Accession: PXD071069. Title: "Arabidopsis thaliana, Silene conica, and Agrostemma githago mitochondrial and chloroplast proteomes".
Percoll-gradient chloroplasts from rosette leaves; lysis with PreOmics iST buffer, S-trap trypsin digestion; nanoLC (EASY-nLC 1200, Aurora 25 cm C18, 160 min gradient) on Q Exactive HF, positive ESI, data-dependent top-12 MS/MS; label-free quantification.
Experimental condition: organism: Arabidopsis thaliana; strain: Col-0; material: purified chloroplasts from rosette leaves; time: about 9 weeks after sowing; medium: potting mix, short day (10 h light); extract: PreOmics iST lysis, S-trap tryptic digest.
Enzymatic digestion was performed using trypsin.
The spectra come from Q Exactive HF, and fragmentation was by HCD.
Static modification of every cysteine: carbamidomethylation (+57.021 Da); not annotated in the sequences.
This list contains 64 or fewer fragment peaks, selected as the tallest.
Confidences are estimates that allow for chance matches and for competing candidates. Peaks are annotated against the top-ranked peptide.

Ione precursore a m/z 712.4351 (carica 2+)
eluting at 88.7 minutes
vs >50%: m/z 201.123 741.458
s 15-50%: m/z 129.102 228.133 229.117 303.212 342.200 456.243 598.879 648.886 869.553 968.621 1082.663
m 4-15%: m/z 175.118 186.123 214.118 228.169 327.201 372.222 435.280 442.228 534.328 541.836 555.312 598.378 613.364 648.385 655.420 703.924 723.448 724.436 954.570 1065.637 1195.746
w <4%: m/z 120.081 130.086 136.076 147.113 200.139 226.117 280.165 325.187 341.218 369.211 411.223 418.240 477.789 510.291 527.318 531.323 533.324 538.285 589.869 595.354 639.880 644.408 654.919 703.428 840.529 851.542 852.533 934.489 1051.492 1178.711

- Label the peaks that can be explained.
  y6 = 741.46, a2 = 201.12, y7 = 869.55, b2 = 229.12, y9 = 1082.66, b4 = 456.24, y1-18 = 129.10, int IN = 228.13, b3 = 342.20, y2 = 303.21, y8 = 968.62, y10^2 13C = 598.88, y10^2 = 598.38, b5 = 555.31, y9^2 = 541.84, int NV-28 = 186.12, y10 = 1195.75, y9-17 = 1065.64, precursor-17^2 = 703.92, int VK = 228.17, int INV = 327.20, y6-17 = 724.44, y7^2 = 435.28, y6-18 = 723.45, int NV = 214.12, y11^2 13C = 655.42, y4 = 531.32, a5 = 527.32, y11^2 = 654.92, y1 = 147.11, int PLIDR = 595.35, y3 = 418.24, precursor-18^2 = 703.43, y7-17 = 852.53, b5-17 = 538.29, y5 = 644.41, y7-18 = 851.54, y1-17 = 130.09, y10-17^2 = 589.87, y9-17^2 = 533.32, int IN-28 = 200.14, y10-17 = 1178.71, int IIN = 341.22

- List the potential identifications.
  DIINVKPLIDRK [99%]

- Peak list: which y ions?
  y1, y2, y3, y4, y5, y6, y7, y8, y9, y10 and y11.

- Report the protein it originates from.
  Oxygen-evolving enhancer protein 3-1, chloroplastic (PSBQ1, Q9XFT3, Arabidopsis thaliana), residues 133 to 144 (other genes whose proteins hold it: 3).

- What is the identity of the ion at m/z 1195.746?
  Assignment for m/z 1195.746: y10, i.e. the last 10 residues (INVKPLIDRK), charge 1+.